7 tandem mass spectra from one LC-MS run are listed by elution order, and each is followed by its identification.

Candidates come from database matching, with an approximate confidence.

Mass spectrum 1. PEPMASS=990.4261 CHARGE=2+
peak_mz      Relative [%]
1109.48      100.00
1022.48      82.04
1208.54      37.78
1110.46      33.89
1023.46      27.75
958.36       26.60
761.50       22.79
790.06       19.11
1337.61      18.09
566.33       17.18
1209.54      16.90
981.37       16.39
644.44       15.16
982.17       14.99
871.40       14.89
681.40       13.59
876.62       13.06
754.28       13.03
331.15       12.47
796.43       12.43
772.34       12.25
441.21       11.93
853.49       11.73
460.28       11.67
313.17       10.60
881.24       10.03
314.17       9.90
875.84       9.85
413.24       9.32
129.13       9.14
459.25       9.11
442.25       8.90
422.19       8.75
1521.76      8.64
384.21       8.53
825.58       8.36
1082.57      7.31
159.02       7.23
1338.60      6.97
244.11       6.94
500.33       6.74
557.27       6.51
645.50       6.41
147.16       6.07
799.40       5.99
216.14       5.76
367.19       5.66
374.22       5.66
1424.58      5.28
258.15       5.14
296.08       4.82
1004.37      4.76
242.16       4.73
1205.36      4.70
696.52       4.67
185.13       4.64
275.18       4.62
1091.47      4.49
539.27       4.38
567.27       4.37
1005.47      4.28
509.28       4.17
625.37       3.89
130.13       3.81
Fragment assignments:
m/z 147.16: y(1)
m/z 275.18: y(2)
m/z 422.19: y(3)
m/z 509.28: y(4)
m/z 566.33: y(5)
m/z 681.40: y(6)
m/z 796.43: y(7)
m/z 1022.48: y(9)
m/z 1109.48: y(10)
m/z 1208.54: y(11)
m/z 1337.61: y(12)
m/z 1424.58: y(13)
m/z 1521.76: y(14)
m/z 761.50: y(14)++
m/z 790.06: y(15)++
m/z 825.58: y(16)++
m/z 159.02: b(2)
m/z 216.14: b(3)
m/z 331.15: b(4)
m/z 459.25: b(6)
m/z 772.34: b(9)
m/z 871.40: b(10)
m/z 958.36: b(11)
m/z 129.13: y(1)-H2O
m/z 258.15: y(2)-NH3
m/z 1004.37: y(9)-H2O
m/z 1091.47: y(10)-H2O
m/z 313.17: b(4)-H2O
m/z 384.21: b(5)-H2O
m/z 441.21: b(6)-H2O
m/z 539.27: b(7)-NH3
m/z 625.37: b(8)-H2O
m/z 754.28: b(9)-H2O
m/z 853.49: b(10)-H2O
m/z 374.22: a(5)
m/z 981.37: precursor-H2O++
m/z 567.27: y(5) iso1
m/z 1023.46: y(9) iso1
m/z 1110.46: y(10) iso1
m/z 1209.54: y(11) iso1
m/z 1338.60: y(12) iso1
Best hit: SAGDAGPSEVSPEDDGSFQK (very strong)
Mods: none
Taxon: Mus musculus

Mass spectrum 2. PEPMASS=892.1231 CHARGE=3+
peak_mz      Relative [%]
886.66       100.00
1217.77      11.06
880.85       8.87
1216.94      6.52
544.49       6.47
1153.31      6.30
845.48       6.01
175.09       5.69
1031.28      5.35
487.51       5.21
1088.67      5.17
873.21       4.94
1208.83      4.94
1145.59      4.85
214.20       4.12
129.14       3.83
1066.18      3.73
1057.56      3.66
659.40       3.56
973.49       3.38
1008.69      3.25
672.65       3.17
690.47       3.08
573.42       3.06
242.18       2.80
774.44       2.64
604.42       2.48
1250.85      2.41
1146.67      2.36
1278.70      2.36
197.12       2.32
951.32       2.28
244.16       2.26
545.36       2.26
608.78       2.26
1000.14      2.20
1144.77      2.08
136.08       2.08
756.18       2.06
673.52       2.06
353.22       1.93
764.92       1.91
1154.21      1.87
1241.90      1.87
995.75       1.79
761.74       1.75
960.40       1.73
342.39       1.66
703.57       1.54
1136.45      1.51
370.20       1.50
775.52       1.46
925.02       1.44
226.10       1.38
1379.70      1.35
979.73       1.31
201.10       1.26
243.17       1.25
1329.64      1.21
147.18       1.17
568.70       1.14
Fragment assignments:
m/z 175.09: y(1)
m/z 544.49: y(4)
m/z 659.40: y(5)
m/z 774.44: y(6)
m/z 845.48: y(7)
m/z 973.49: y(8)
m/z 487.51: y(8)++
m/z 1145.59: y(10)
m/z 573.42: y(10)++
m/z 1379.70: y(12)
m/z 690.47: y(12)++
m/z 1031.28: y(19)++
m/z 1153.31: y(21)++
m/z 242.18: b(2)
m/z 1066.18: b(20)++
m/z 1250.85: b(23)++
m/z 1278.70: b(12)-NH3
m/z 214.20: a(2)
m/z 136.08: immonium Y
m/z 545.36: y(4) iso1
m/z 775.52: y(6) iso1
m/z 1146.67: y(10) iso1
Best hit: QLQEDAARLQAAYAGDKADDIQKR (very strong)
Mods: none
Taxon: Mus musculus

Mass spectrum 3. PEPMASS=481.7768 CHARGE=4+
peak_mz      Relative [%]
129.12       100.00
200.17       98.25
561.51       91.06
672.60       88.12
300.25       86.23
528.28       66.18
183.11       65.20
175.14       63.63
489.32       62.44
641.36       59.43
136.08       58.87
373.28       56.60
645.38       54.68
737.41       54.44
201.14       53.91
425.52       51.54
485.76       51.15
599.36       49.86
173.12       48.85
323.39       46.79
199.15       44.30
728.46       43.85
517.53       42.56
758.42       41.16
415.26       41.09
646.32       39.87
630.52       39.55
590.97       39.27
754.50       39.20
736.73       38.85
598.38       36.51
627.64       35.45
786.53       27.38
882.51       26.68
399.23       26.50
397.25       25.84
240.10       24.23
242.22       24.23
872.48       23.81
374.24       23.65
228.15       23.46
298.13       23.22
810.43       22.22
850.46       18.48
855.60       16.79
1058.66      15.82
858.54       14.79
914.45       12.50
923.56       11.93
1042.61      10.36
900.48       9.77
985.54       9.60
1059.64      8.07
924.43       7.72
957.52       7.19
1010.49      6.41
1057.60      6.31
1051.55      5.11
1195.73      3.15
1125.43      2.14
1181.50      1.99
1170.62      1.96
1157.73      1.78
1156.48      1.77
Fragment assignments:
m/z 175.14: y(1)
m/z 373.28: y(3)
m/z 599.36: y(5)
m/z 300.25: y(5)++
m/z 914.45: y(8)
m/z 1042.61: y(9)
m/z 1170.62: y(10)
m/z 415.26: b(3)
m/z 528.28: b(4)
m/z 641.36: b(5)
m/z 754.50: b(6)
m/z 882.51: b(7)
m/z 1010.49: b(8)
m/z 397.25: b(3)-H2O
m/z 737.41: b(6)-NH3
m/z 561.51: b(9)-H2O++
m/z 129.12: a(1)
Best hit: REEIIIQKEVSPEVVR (very strong)
Mods: none
Taxon: Mus musculus

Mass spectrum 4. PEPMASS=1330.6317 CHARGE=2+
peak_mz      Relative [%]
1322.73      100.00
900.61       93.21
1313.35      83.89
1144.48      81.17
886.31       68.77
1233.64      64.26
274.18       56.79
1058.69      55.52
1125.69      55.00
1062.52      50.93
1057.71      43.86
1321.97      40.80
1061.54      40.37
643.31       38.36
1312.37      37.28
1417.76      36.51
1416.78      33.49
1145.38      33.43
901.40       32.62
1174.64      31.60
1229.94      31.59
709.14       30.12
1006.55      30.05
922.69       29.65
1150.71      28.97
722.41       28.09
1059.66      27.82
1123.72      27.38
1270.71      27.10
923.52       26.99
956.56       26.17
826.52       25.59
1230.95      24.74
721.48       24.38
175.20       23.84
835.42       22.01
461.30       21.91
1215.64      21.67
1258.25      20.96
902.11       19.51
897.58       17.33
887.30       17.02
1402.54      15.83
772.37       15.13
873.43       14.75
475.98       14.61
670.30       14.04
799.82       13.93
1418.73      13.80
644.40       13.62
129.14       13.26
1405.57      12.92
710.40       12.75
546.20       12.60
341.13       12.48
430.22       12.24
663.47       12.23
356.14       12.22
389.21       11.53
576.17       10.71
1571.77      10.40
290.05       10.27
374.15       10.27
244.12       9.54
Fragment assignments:
m/z 374.15: y(3)
m/z 461.30: y(4)
m/z 721.48: y(6)
m/z 835.42: y(7)
m/z 1061.54: y(9)
m/z 1174.64: y(10)
m/z 643.31: b(7)
m/z 1270.71: b(14)
m/z 129.14: y(1)-H2O
m/z 356.14: y(3)-H2O
m/z 1150.71: y(22)-H2O++
m/z 722.41: b(8)-H2O
m/z 1571.77: a(17)
m/z 1321.97: precursor-H2O++
m/z 644.40: b(7) iso1
Best hit: GGNNRGSPGALSSDSELPENPYSQVK (strong)
Mods: none
Taxon: Mus musculus

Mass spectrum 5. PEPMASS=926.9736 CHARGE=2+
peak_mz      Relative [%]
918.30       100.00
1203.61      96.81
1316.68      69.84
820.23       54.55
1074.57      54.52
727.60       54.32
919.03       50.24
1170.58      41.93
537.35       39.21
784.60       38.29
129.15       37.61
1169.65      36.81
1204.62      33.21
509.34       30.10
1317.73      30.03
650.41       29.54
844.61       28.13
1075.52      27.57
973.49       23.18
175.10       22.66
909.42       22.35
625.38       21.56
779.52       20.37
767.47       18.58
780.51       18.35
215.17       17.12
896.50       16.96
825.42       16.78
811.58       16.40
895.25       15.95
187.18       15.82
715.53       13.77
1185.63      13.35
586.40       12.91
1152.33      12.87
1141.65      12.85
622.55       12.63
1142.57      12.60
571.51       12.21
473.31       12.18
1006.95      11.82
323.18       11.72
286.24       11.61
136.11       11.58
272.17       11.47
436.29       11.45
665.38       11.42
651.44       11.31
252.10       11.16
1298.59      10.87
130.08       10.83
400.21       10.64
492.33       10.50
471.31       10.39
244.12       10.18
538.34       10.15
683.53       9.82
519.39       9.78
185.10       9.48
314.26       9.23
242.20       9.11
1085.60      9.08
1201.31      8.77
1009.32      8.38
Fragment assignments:
m/z 175.10: y(1)
m/z 473.31: y(4)
m/z 586.40: y(5)
m/z 715.53: y(6)
m/z 844.61: y(7)
m/z 973.49: y(8)
m/z 1074.57: y(9)
m/z 1203.61: y(10)
m/z 1316.68: y(11)
m/z 727.60: y(12)++
m/z 784.60: y(13)++
m/z 820.23: y(14)++
m/z 215.17: b(2)
m/z 286.24: b(3)
m/z 400.21: b(4)
m/z 537.35: b(5)
m/z 650.41: b(6)
m/z 779.52: b(7)
m/z 1185.63: y(10)-H2O
m/z 187.18: a(2)
m/z 509.34: a(5)
m/z 918.30: precursor-H2O++
m/z 538.34: b(5) iso1
m/z 651.44: b(6) iso1
m/z 1075.52: y(9) iso1
m/z 1204.62: y(10) iso1
m/z 1317.73: y(11) iso1
Best hit: TLANHLETEEELNLAR (very strong)
Mods: none
Taxon: Mus musculus

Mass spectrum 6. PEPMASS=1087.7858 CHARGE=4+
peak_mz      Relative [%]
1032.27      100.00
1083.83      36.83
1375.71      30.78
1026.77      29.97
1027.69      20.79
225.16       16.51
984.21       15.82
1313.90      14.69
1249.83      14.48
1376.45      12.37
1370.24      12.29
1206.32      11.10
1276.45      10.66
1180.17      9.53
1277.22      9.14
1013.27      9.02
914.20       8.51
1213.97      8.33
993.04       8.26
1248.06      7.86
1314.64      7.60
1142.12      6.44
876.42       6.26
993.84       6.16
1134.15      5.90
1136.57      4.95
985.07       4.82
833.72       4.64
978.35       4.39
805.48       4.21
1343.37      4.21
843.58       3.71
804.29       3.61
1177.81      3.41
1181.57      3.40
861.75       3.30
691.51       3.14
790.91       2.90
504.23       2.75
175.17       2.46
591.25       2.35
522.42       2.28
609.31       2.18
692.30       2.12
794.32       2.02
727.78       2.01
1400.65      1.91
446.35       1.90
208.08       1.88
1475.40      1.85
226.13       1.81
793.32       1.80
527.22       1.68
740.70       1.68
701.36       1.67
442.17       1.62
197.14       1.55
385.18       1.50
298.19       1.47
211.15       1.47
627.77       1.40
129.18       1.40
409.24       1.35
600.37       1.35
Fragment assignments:
m/z 175.17: y(1)
m/z 1026.77: y(18)++
m/z 1134.15: y(20)++
m/z 1177.81: y(21)++
m/z 1206.32: y(22)++
m/z 1249.83: y(23)++
m/z 833.72: y(23)+++
m/z 1313.90: y(24)++
m/z 876.42: y(24)+++
m/z 1370.24: y(25)++
m/z 914.20: y(25)+++
m/z 1142.12: y(31)+++
m/z 1180.17: y(32)+++
m/z 1213.97: y(33)+++
m/z 1375.71: y(38)+++
m/z 225.16: b(2)
m/z 522.42: b(5)
m/z 609.31: b(6)
m/z 1181.57: b(11)
m/z 805.48: b(15)++
m/z 504.23: b(5)-H2O
m/z 1032.27: b(20)-H2O++
m/z 984.21: y(27)+++ or b(28)-H2O+++
m/z 1276.45: y(35)+++ or y(11)-H2O
Best hit: SHPSLSTTNQQMSPIIQSGSSKPSPIYISSYSSPAREQNR (very strong)
Mods: none

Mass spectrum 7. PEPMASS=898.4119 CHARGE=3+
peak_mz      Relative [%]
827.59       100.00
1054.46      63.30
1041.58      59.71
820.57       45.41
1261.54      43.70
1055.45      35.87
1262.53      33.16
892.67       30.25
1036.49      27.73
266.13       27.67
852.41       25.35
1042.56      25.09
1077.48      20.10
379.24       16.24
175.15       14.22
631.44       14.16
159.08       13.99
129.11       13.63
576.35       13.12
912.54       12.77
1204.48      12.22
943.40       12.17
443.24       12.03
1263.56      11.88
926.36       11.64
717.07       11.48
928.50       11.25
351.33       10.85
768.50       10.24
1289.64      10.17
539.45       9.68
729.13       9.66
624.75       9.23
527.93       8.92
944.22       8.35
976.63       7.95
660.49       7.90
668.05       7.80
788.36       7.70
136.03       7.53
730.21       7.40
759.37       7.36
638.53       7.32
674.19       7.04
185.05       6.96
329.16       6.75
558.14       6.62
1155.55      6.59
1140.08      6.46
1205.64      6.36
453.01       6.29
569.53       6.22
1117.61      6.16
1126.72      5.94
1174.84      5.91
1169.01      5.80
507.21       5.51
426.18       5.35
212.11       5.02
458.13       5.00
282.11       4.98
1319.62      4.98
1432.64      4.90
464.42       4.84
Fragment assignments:
m/z 329.16: y(2)
m/z 852.41: y(7)
m/z 1077.48: y(9)
m/z 539.45: y(9)++
m/z 1261.54: y(11)
m/z 631.44: y(11)++
m/z 820.57: y(15)++
m/z 926.36: b(10)
m/z 1054.46: b(11)
m/z 527.93: b(11)++
m/z 576.35: b(12)++
m/z 624.75: b(13)++
m/z 1319.62: b(14)
m/z 660.49: b(14)++
m/z 1432.64: b(15)
m/z 717.07: b(15)++
m/z 212.11: b(3)-H2O
m/z 1036.49: b(11)-H2O
m/z 912.54: b(19)-H2O++
m/z 892.67: precursor-H2O+++
m/z 136.03: immonium Y
m/z 1055.45: b(11) iso1
m/z 1262.53: y(11) iso1
Best hit: AASASDHQASQPPALPSPQPHDSSYF (strong)
Mods: none
Taxon: Mus musculus

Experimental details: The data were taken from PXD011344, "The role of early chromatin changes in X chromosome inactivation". Biological source: Mus musculus. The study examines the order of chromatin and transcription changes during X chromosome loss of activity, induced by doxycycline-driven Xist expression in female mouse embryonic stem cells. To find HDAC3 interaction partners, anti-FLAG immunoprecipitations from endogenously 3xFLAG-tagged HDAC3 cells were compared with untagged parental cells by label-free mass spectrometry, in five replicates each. Sample conditions: strain: TX1072 female embryonic stem cell line or derived clone; material: embryonic stem cell nuclear extract; extract: anti-FLAG immunoprecipitation, on-bead digest. Digestion protease: trypsin. Mass spectrometer: Orbitrap Fusion. Fragmentation method: HCD. Expect fragment mass errors of up to 0.5 m/z.